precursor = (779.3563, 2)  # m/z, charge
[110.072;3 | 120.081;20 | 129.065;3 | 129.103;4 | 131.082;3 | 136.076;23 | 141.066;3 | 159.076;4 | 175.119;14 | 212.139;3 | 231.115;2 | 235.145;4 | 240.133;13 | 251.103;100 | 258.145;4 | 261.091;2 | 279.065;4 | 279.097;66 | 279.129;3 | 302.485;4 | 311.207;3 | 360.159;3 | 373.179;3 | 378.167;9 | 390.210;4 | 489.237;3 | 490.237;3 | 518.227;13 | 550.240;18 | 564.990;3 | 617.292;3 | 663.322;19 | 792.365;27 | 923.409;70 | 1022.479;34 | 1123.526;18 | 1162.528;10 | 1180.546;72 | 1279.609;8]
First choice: DYVGTVMELC(+57.02)QSR
Certainty: secure
Modifications: carbamidomethylation on C10 | Formula: C64H104N18O23S2 | Theoretical neutral mass: 1556.6963 Da | Mass error: +1.1 ppm | Explained intensity: 90% | Cleavages seen: 10 of 12 | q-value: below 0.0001 | Observed mass: 1556.698 Da | Order not fixed by the main ion series: D1-Y2, Q11-S12
Interpreted peaks:
m/z 175.119: y1+
m/z 390.210: y3+
m/z 550.240: y4+
m/z 663.322: y5+
m/z 792.365: y6+
m/z 923.409: y7+
m/z 1022.479: y8+
m/z 1123.526: y9+
m/z 1180.546: y10+
m/z 1279.609: y11+
m/z 279.097: b2+
m/z 378.167: b3+
m/z 1162.528: y10-H2O+
m/z 261.091: b2-H2O+
m/z 360.159: b3-H2O+
m/z 518.227: b5-H2O+
m/z 617.292: b6-H2O+
m/z 251.103: a2+
m/z 131.082: internal GT-CO
m/z 141.066: internal GT-H2O
m/z 159.076: internal GT
m/z 231.115: internal VM
m/z 240.133: internal VGT-H2O
m/z 258.145: internal VGT
m/z 136.076: imm Y

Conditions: Species: Microbacterium sp. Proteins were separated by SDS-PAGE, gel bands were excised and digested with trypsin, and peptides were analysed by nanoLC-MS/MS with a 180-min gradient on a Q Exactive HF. Experimental condition: strain: HG3. The peptides come from proteins digested with trypsin. Which instrument? Q Exactive HF.